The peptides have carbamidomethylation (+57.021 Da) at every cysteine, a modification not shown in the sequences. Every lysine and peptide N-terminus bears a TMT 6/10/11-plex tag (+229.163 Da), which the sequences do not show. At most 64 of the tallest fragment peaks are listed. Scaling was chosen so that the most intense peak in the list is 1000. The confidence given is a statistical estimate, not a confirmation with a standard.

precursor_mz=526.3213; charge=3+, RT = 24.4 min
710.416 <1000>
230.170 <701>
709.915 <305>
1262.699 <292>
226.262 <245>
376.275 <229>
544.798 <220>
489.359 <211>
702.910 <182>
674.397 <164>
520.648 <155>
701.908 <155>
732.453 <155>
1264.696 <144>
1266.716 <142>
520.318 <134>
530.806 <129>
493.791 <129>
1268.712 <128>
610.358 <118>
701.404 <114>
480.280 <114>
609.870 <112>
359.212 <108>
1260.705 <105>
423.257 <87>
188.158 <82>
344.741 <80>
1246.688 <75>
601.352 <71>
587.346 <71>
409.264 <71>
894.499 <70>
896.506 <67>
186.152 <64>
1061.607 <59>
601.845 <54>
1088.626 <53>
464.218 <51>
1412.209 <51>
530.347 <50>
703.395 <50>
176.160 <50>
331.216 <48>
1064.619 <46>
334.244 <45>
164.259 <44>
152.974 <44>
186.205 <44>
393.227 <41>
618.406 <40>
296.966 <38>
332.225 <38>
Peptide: EKENELK - 0.60; else EKENEIK - 0.30
I/L variants: identical fragment masses.
Fragment matches (best match):
cleaved tag: 230.170
a1: 331.216
b1: 359.212
y1: 376.275
b3(2+): 423.257
b4(2+): 480.280
y2: 489.359
precursor-H2O(3+): 520.318
precursor-NH3(3+): 520.648
b5(2+): 544.798
b6(2+): 601.352
y6(2+): 609.870
y3: 618.406
y4: 732.453

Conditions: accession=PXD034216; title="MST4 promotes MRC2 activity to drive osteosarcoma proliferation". Sample origin: Homo sapiens. Conditions of this sample: strain: SaOS-2; material: osteosarcoma cells; tmt mix: MST4 overexpression and empty vector control, three replicates each. The proteins underwent trypsin digestion. Mass spectrometer Orbitrap Fusion, fragmentation HCD.